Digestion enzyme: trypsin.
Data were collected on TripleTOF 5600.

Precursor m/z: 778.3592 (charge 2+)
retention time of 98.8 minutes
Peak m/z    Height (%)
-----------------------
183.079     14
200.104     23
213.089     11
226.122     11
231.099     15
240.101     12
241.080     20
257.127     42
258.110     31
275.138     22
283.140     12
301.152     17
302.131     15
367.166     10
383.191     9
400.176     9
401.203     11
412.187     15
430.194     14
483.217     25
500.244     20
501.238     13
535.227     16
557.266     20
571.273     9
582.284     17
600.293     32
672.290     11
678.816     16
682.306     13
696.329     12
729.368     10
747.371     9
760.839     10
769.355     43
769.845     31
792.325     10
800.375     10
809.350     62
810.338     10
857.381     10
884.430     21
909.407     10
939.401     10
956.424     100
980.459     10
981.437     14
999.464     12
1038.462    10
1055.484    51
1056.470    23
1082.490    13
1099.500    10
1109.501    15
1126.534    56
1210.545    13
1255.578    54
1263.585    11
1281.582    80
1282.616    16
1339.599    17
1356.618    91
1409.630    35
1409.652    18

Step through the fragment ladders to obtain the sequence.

The 2+ precursor at m/z 778.3592 corresponds to a neutral mass of 1554.704 Da.

The y-ion series, read from the C-terminus, with a start of 19.018 (water plus a proton):
y2 275.138: +256.120 = tentatively Q + Q
y4 500.244: +225.106 = possibly P + Q (order not shown)
y5 557.266: +57.022 = G
y6 672.290: +115.024 = D
y7 809.350: +137.060 = H
y8 956.424: +147.074 = F
y9 1055.484: +99.060 = V
y10 1126.534: +71.050 = A
y11 1255.578: +129.044 = E
y12 1356.618: +101.040 = T
Between the last y ion and the whole peptide (MH+): 199.09 = possibly A + Q (order not shown)

b series, read from the N-terminus, beginning at a proton (1.007):
b2 200.104: +199.097 = possibly A + Q (order not shown)
b3 301.152: +101.048 = T
b4 430.194: +129.042 = E
b5 501.238: +71.044 = A
b6 600.293: +99.055 = V
b7 747.371: +147.078 = F
b8 884.430: +137.059 = H
b9 999.464: +115.034 = D
b10 1056.470: +57.006 = G
b12 1281.582: +225.112 = possibly P + Q (order not shown)
b13 1409.652: +128.070 = Q
Between the last b ion and the whole peptide (MH+ - H2O): 128.05 = Q

These steps get as far as [199.097 Da]TEAVFHDG[225.112 Da]QQ, leaving the gaps open.

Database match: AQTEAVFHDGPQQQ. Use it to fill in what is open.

- AQ: calculated 199.096, observed 199.097
- PQ: calculated 225.111, observed 225.112
Whole peptide: calculated 1554.706 Da, measured 1554.704.

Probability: 0.99
Assigned peaks: 183.079 = b2-NH3; 200.104 = b2; 213.089 = internal TE-H2O; 226.122 = internal PQ; 231.099 = internal TE; 257.127 = y2-H2O; 258.110 = y2-NH3; 275.138 = y2; 283.140 = b3-H2O; 301.152 = b3; 401.203 = internal TEAV; 412.187 = b4-H2O; 430.194 = b4; 483.217 = b5-H2O; 500.244 = y4; 501.238 = b5; 557.266 = y5; 582.284 = b6-H2O; 600.293 = b6; 672.290 = y6; 678.816 = y12^2+; 696.329 = b13-H2O^2+; 729.368 = b7-H2O; 747.371 = b7; 769.355 = parent-H2O^2+; 769.845 = parent-NH3^2+; 792.325 = y7-NH3; 809.350 = y7; 884.430 = b8; 939.401 = y8-NH3; 956.424 = y8; 981.437 = b9-H2O; 999.464 = b9; 1038.462 = b10-H2O; 1055.484 = y9; 1056.470 = b10; 1109.501 = y10-NH3; 1126.534 = y10; 1255.578 = y11; 1263.585 = b12-H2O; 1281.582 = b12; 1339.599 = y12-NH3; 1356.618 = y12; 1409.652 = b13